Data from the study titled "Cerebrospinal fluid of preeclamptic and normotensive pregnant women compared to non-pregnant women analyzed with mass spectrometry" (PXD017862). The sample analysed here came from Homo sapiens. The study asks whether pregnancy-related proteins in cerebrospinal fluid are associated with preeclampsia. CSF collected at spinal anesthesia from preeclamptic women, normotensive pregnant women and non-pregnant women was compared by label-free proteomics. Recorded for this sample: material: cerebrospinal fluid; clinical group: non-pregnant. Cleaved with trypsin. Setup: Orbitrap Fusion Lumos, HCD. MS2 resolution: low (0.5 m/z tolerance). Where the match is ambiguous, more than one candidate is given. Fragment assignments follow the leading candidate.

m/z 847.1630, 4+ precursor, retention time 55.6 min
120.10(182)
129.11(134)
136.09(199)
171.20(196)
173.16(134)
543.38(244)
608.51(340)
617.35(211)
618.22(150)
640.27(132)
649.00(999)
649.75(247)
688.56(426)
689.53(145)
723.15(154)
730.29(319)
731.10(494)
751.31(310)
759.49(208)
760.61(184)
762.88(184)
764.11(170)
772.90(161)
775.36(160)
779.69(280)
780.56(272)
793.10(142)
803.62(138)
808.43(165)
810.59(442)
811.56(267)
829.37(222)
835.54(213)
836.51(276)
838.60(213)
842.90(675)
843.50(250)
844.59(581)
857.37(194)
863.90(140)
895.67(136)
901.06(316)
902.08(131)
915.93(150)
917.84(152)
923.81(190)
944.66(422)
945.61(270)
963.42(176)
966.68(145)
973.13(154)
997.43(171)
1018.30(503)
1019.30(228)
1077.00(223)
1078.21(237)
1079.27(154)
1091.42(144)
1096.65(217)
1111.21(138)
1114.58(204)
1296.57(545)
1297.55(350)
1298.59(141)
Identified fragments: 120.10 is imm F, 136.09 is imm Y, 171.20 is b2+, 649.00 is y11++, 730.29 is y12++, 731.10 is y6+, 751.31 is b8+, 793.10 is b16++, 844.59 is y14++, 901.06 is y15++, 944.66 is y16++, 963.42 is b19++, 1018.30 is y17++, 1091.42 is y30+++, 1111.21 is y19++, 1296.57 is y11+, 1297.55 is y11+ iso1
Rank 1: LGAN[+0.9840]GSHIPQTSSVFSIEVYPEDHSELQSVR with an M+1 precursor, probability 85%; other, probability 15%
Modified residues: deamidation on N4 | Monoisotopic mass: 3383.6270 Da | Share of listed intensity explained: 37% | Bonds covered: 11 of 30 | Taxon: Homo sapiens | Neutral mass: 3384.623 Da (M+1 peak) | Residues the ladder does not order: A3-I8, P9-S12, S13-V14, E18-V19, P21-S25, E26-R31